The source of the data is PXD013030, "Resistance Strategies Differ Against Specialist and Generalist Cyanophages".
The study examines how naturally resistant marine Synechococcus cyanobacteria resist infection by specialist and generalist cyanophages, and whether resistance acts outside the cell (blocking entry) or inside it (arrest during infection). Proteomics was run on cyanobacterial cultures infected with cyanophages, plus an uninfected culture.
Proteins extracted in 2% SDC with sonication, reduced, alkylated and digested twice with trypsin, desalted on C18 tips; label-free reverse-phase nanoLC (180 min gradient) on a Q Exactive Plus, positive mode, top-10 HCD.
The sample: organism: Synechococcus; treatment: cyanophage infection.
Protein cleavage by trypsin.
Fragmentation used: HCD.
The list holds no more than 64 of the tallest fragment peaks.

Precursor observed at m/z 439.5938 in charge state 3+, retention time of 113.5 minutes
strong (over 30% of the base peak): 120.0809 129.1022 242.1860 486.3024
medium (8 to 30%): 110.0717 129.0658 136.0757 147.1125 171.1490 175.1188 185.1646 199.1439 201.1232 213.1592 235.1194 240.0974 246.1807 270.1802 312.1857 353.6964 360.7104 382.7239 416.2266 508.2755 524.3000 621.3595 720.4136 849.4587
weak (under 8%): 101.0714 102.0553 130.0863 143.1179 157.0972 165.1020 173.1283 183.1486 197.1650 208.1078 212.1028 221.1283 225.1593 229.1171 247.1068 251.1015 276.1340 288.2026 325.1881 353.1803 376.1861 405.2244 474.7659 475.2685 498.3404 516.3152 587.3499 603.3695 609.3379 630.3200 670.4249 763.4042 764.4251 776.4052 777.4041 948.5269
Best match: [Carbamidomethyl]-VLVVEPHPTLR [fairly high]
Monoisotopic mass: 1315.7612 Da
Precursor error: -1.3 ppm
Share of listed intensity explained: 53%
Order not shown by the fragments: P8-T9
Explained peaks:
  175.1188 y1 +R
  288.2026 y2 +L
  486.3024 y4 +PT
  312.1857 y5(2+) +H
  720.4136 y6 +P
  360.7104 y6(2+)
  849.4587 y7 +E
  948.5269 y8 +V
  474.7659 y8(2+)
  524.3000 y9(2+) +V
  157.0972 b1 +[Carbamidomethyl]-V
  270.1802 b2 +L
  416.2266 y7-18(2+)
  129.1022 a1
  242.1860 a2
  171.1490 VV-28 internal
  185.1646 LV-28 internal
  199.1439 VV internal
  201.1232 VE-28 internal
  213.1592 LV internal
  229.1171 VE internal
  235.1194 PH internal
  102.0553 E immonium
  110.0717 H immonium
  475.2685 y8(2+) isotope